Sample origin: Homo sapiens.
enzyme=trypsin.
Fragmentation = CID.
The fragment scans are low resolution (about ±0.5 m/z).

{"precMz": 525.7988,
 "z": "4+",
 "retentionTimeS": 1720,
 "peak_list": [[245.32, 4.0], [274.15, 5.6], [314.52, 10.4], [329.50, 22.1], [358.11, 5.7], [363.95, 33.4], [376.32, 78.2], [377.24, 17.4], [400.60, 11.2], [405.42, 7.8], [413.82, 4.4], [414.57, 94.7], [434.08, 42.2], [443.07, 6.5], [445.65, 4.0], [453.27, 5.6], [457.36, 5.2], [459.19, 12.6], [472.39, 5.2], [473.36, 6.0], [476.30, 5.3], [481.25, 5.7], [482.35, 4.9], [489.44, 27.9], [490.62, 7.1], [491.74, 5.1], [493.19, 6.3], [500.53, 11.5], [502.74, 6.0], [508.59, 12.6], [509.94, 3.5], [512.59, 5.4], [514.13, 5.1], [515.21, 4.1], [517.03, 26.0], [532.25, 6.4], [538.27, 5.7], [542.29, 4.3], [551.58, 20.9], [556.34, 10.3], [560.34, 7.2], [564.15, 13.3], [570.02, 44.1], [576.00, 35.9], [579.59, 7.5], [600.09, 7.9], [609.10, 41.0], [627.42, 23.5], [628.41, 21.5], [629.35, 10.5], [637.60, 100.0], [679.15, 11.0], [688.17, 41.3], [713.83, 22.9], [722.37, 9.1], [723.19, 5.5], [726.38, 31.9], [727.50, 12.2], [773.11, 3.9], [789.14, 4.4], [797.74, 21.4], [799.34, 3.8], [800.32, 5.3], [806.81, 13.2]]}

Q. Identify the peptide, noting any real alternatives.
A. (tmt)-QVVAVTGDGTNDGPALK(tmt)
ID confidence: high, 99%

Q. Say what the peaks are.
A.
- y4++, 329.50
- b5++, 363.95
- y1, 376.32
- y1 isotope, 377.24
- b2, 457.36
- y2, 489.44
- y2 isotope, 490.62
- b8++, 500.53
- y9++, 551.58
- b3, 556.34
- y3, 560.34
- y10++, 609.10
- b4, 627.42
- y11++, 637.60
- y12++, 688.17
- b13++, 722.37
- b5, 726.38
- b5 isotope, 727.50
- y14++, 773.11
- b15++, 806.81